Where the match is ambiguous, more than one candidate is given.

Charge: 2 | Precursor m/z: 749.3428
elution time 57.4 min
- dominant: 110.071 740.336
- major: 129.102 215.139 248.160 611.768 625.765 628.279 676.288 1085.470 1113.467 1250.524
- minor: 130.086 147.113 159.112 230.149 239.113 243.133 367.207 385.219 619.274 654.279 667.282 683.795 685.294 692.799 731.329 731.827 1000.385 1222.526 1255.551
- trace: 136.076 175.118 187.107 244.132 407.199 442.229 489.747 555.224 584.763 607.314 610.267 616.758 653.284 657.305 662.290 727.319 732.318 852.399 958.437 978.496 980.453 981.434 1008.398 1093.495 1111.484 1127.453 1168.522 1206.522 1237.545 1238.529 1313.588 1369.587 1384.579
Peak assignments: no assignments
Candidate sequences: no confident match
Observed mass: 1496.671 Da

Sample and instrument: The study covers Homo sapiens and Mus musculus. The proteins had been digested by trypsin. Instrument | Q Exactive.